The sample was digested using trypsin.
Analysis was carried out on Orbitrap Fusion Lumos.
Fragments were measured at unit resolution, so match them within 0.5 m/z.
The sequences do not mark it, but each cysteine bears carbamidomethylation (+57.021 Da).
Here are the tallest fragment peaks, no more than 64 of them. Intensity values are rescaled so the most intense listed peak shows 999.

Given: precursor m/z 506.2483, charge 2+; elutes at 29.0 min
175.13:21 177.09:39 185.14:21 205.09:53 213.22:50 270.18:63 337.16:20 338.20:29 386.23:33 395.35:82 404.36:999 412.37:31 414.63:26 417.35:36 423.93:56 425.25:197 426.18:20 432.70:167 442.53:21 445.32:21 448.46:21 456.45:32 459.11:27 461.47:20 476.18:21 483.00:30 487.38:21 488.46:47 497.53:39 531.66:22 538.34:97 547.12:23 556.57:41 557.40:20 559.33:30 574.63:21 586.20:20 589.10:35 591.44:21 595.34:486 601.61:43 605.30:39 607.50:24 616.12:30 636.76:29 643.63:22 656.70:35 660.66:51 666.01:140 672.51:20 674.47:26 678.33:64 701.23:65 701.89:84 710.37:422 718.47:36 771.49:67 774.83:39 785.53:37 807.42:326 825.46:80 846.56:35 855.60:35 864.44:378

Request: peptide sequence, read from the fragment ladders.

Charge 2+ and m/z 506.2483 put the neutral mass of the precursor at 1010.482 Da.

The y ions, taken from the C-terminus, build up from water plus a proton (19.018):
y1 175.13: +156.11 = R
y2 338.20: +163.07 = Y
y3 425.25: +87.05 = S
y4 538.34: +113.09 = L/I
y5 595.34: +57.00 = G
y6 710.37: +115.03 = D
y7 807.42: +97.05 = P
y8 864.44: +57.02 = G
From the last y ion to the whole peptide (MH+): 147.05 = F

b series | from N-terminus | start H+ (1.007):
b2 205.09: +204.08 = a mass that would fit F + G, or G + M(+15.99)
b? 674.47: +469.38 = a stretch of undetermined residues
Step from the last b ion to MH+ less water: 319.01 = a mass that would fit R + Y

Sequence matched: FGPDGISYR (theoretical mass 1010.482 Da). The ladders do not distinguish L from I.

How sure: very strong, 99%
Fragment ions:
mz,ion
404.36,y7++
595.34,y5
710.37,y6
864.44,y8
807.42,y7
425.25,y3
432.70,y8++
538.34,y4
395.35,y7-H2O++
205.09,b2
177.09,a2
559.33,a6
338.20,y2
674.47,b7
175.13,y1
426.18,y3 M+1